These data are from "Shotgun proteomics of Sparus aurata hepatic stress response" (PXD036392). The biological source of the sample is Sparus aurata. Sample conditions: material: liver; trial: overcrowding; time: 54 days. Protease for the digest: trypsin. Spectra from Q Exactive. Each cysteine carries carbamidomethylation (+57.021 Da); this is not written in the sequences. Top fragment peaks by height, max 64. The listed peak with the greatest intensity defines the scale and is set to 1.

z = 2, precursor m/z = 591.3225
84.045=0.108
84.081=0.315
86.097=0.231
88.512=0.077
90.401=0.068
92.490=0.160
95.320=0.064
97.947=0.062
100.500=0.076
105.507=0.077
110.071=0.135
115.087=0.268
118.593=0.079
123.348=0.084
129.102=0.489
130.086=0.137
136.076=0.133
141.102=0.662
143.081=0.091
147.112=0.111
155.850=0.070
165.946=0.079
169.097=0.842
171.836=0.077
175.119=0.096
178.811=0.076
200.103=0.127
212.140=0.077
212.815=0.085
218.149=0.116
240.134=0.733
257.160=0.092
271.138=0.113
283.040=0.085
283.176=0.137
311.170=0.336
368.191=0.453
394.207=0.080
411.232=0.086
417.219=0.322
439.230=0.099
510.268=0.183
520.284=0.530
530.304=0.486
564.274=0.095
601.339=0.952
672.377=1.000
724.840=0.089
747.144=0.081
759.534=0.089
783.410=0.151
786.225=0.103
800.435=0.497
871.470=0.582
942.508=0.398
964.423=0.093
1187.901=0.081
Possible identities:
#1 AAPAAQAALANGR [99%]
Modifications: none; Calculated mass: 1180.6313 Da; Precursor mass error: -0.7 ppm; Matched intensity: 74%; Bonds covered: 9 of 12; Neutral mass: 1180.630 Da; Cleavage: one end was not made by the enzyme
Interpreted peaks:
m/z 84.05: immonium Q-NH3
m/z 86.10: immonium L/I
m/z 115.09: a2
m/z 141.10: int AP-CO
m/z 143.08: b2
m/z 169.10: int AP
m/z 175.12: y1
m/z 200.10: int AQ
m/z 212.14: a3
m/z 240.13: b3
m/z 271.14: int AAQ
m/z 283.18: a4
m/z 311.17: b4
m/z 368.19: int PAAQ
m/z 417.22: y4
m/z 439.23: int PAAQA
m/z 510.27: b6
m/z 520.28: y11²⁺
m/z 530.30: y5
m/z 564.27: b7-NH3
m/z 601.34: y6
m/z 672.38: y7
m/z 783.41: y8-NH3
m/z 800.44: y8
m/z 871.47: y9
m/z 942.51: y10